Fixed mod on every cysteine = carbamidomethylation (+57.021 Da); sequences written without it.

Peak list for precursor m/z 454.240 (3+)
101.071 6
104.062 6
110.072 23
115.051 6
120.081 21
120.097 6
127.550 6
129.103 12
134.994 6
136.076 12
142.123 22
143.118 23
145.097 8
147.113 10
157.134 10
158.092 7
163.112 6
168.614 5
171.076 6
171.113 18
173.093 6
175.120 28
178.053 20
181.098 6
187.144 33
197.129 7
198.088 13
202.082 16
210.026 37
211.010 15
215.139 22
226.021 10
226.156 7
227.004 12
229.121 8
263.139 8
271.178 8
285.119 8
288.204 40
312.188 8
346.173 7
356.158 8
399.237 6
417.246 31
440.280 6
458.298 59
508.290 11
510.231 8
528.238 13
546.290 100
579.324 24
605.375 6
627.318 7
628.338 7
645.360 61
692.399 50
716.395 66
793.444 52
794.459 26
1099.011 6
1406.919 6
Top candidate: NSTAATVAVEELR
Chance of being right: 0.99
Modified residues: none
Chemical formula: C56H97N17O22
Theoretical neutral mass: 1359.6994 Da
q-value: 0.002
Neutral mass: 1359.698 Da
Annotated peaks: y1-NH3 = 158.09, y1 = 175.12, b2 = 202.08, y2-NH3 = 271.18, b3-H2O = 285.12, y2 = 288.20, b4-H2O = 356.16, y3-H2O = 399.24, y3 = 417.25, b6-H2O = 528.24, y4 = 546.29, b7-H2O = 627.32, y5-NH3 = 628.34, y5 = 645.36, y6 = 716.40

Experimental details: Proteins were cut into peptides with trypsin. Recorded with HCD fragmentation (instrument: Q Exactive).